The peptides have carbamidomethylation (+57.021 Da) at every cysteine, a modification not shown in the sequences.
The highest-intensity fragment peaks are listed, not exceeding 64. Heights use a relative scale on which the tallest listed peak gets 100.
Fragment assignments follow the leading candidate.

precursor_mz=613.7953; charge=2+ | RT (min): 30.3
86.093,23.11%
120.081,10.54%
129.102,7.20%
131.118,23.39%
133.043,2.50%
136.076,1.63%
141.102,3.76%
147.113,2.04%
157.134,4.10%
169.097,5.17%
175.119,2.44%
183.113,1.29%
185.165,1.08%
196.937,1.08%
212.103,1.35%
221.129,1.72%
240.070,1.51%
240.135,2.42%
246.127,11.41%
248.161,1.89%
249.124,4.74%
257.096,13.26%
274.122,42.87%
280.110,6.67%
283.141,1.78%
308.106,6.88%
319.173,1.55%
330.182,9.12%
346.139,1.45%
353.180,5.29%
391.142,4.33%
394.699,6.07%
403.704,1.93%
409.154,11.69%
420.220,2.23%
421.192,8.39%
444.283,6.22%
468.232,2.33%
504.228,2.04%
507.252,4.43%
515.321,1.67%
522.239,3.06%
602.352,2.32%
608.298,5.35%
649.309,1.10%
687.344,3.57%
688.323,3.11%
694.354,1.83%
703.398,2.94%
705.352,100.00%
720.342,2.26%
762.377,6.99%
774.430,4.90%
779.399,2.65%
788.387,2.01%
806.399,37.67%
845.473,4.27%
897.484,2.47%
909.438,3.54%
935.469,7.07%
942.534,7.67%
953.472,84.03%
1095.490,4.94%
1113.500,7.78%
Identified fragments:
175.12,y1
319.17,y3
420.22,y4
507.25,y5
608.30,y6
705.35,y7
353.18,y7^2
806.40,y8
403.70,y8^2
953.47,y9
1113.50,y10
274.12,b2
421.19,b3
522.24,b4
720.34,b6
687.34,y7-H2O
688.32,y7-NH3
788.39,y8-H2O
394.70,y8-H2O^2
468.23,y9-H2O^2
1095.49,y10-H2O
504.23,b4-H2O
246.13,a2
221.13,internal-FT-CO
249.12,internal-FT
280.11,internal-CF-CO
308.11,internal-CF
391.14,internal-CFT-H2O
409.15,internal-CFT
120.08,Imm-F
133.04,Imm-C(cam)
Peptide matches:
1. ICFTPTSTSGR [99%]
Theoretical neutral mass: 1225.5761 Da
Precursor error: -0.1 ppm
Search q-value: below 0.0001
Source protein: GOLD domain-containing protein (SMACR_06179, A0A8S8ZTM1)
Taxon: Sordaria macrospora
Precursor neutral mass: 1225.576 Da
Further peaks fit a co-eluting peptide: EGIKPNASVPAATSAPVTK, charge 3, m/z 613.34; its peaks: y1 147.11, y2 248.16, y4 444.28, y5 515.32, y6 602.35, y7 703.40, y9 845.47

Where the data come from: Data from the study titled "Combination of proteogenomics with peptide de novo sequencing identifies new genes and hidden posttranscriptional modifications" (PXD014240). Sample species: Sordaria macrospora. Sample details: strain: R19027 (wild type); genotype: wild type; genome: PRJNA391581; material: mycelium; time: 7 days; medium: BMM liquid medium; method: trypsin digestion, pH 8. For digestion, trypsin was used.